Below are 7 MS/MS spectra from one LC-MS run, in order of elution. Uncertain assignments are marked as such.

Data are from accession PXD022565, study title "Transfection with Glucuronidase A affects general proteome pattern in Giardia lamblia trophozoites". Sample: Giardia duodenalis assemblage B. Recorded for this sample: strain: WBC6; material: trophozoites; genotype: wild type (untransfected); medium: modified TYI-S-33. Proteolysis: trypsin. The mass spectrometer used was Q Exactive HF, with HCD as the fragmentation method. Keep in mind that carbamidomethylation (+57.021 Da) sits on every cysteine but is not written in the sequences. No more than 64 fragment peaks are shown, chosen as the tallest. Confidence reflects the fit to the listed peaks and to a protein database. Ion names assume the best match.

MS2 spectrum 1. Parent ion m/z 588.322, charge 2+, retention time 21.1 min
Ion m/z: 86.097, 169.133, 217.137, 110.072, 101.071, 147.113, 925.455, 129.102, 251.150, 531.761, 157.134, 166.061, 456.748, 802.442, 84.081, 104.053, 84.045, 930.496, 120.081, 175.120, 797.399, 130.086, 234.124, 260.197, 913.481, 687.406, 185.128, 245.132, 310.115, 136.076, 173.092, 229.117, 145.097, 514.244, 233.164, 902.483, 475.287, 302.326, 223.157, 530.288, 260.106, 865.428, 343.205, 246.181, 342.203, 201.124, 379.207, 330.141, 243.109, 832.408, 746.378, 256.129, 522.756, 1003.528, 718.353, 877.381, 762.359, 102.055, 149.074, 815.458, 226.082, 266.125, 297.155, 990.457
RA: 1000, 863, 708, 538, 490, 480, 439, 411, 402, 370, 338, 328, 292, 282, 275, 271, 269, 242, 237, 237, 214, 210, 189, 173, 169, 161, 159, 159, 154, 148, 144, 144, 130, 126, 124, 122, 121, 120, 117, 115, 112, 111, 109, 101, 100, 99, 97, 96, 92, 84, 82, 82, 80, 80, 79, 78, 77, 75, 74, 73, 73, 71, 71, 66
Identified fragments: 84.045 (imm(E-H2O)), 84.081 (imm(K-NH3)), 86.097 (imm(L/I)), 101.071 (imm(Q)), 102.055 (imm(E)), 129.102 (y_1-H2O), 130.086 (y_1-NH3), 145.097 (a_2), 147.113 (y_1), 173.092 (b_2), 256.129 (b_3-H2O), 260.197 (y_2), 687.406 (y_6), 815.458 (y_7), 902.483 (y_8), 1003.528 (y_9)
Sequence: ATTSQANEILK
Assignment confidence: high, 85%
Lower-ranked matches: LMQNVNSQIK selected as M+1 [very low, 5%]
Different peptides fit this precursor.

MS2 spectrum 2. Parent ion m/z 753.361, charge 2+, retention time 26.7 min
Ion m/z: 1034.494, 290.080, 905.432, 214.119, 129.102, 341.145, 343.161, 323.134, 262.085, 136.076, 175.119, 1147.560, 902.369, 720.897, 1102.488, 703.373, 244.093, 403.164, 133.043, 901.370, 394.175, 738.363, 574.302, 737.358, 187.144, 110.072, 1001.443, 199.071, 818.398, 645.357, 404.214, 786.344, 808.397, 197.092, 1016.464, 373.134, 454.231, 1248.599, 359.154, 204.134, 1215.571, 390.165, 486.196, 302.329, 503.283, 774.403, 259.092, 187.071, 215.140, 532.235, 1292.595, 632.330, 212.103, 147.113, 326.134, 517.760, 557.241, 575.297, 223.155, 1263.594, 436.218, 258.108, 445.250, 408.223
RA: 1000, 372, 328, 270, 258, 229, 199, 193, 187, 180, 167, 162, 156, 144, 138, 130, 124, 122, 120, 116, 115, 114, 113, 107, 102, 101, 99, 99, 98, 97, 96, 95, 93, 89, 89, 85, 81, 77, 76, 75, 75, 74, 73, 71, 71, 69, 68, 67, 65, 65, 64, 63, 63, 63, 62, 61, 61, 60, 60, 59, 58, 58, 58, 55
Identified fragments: 175.119 (y_1), 187.071 (b_2), 258.108 (b_3), 341.145 (b_4-H2O), 359.154 (b_4), 454.231 (b_5-H2O), 632.330 (y_5), 703.373 (y_6), 818.398 (y_7), 905.432 (y_8), 1016.464 (y_9-H2O), 1147.560 (y_10), 1248.599 (y_11)
Sequence: EGATIESDATENLR
Assignment confidence: very high, 98%
Likely also present: VNEEPYEAAVAEGK, charge 2, m/z 753.36; its peaks: 147.113 (y_1), 204.134 (y_2), 214.119 (b_2), 343.161 (b_3), 404.214 (y_4), 503.283 (y_5), 645.357 (y_7), 774.403 (y_8), 1292.595 (y_12)

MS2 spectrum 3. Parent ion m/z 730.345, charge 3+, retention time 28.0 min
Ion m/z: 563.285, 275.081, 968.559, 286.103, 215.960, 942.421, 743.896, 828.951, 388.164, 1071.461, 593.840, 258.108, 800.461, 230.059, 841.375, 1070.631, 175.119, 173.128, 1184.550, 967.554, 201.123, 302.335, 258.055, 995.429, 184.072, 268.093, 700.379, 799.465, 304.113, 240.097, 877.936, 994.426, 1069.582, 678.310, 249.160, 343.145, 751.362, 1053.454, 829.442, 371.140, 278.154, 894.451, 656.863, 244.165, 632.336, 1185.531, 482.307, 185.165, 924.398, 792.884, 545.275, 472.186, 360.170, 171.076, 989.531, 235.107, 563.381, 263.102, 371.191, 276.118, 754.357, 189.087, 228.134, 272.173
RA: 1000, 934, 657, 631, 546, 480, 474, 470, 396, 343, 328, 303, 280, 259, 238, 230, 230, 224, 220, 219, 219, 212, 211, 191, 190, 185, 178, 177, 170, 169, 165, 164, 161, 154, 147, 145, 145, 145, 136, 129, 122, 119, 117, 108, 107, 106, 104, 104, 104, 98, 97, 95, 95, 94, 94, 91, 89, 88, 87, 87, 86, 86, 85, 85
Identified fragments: nothing assigned
Sequence: not identified

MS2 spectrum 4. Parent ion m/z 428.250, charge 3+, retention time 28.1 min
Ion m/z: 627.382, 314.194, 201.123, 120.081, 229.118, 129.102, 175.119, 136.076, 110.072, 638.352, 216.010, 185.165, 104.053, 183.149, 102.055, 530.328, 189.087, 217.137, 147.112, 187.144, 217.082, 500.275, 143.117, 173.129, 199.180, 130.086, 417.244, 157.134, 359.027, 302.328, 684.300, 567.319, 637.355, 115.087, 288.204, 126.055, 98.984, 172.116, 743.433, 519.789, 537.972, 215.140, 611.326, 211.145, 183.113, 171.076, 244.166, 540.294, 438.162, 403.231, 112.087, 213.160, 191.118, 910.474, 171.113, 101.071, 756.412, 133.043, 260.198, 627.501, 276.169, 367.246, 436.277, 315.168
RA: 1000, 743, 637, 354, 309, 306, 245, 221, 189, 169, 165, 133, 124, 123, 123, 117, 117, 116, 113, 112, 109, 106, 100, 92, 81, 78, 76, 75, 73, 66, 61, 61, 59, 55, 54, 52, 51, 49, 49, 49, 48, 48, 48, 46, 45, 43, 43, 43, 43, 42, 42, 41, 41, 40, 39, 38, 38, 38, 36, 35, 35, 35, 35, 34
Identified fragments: nothing assigned
Sequence: not identified

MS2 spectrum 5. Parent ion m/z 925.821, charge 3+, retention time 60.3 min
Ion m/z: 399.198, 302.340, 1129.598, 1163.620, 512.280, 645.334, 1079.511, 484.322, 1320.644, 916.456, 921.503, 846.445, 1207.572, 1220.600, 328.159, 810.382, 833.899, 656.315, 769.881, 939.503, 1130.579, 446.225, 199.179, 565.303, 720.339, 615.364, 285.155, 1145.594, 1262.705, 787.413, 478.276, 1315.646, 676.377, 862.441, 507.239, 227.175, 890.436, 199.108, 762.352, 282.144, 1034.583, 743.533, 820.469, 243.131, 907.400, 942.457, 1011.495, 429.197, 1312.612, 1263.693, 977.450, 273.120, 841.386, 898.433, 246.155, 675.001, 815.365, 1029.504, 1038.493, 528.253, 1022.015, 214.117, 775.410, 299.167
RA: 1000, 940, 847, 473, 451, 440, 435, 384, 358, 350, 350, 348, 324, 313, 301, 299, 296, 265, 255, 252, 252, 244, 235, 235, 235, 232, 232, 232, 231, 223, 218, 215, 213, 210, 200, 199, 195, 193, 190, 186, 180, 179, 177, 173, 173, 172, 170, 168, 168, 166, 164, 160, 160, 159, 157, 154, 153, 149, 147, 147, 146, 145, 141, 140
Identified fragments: nothing assigned
Sequence: no reliable match

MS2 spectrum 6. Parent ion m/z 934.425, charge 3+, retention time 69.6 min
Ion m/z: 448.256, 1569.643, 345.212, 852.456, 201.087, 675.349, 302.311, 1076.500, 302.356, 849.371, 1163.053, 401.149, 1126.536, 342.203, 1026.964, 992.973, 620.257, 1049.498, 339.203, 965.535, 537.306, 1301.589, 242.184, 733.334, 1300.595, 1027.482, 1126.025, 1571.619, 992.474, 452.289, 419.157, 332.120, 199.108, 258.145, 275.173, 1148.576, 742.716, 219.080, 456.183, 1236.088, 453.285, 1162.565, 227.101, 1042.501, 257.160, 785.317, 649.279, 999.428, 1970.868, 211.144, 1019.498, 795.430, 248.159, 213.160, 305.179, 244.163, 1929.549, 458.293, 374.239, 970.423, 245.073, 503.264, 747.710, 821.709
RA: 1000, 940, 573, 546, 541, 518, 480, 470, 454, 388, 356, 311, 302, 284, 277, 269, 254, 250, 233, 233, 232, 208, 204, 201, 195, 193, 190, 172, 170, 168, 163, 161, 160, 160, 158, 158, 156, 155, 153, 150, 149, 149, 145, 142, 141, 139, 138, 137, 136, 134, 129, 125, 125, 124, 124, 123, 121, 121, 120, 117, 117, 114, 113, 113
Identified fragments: nothing assigned
Sequence: no confident match

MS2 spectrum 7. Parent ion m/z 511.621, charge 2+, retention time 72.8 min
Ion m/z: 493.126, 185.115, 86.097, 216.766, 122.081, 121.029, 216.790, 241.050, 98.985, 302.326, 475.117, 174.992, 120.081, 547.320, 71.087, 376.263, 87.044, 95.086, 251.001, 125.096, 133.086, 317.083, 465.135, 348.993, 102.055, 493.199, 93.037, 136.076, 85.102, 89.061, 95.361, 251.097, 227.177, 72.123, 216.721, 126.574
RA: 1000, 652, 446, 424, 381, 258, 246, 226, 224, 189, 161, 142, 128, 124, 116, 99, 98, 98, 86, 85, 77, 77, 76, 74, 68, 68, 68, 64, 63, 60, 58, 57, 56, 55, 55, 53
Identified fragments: nothing assigned
Sequence: not identified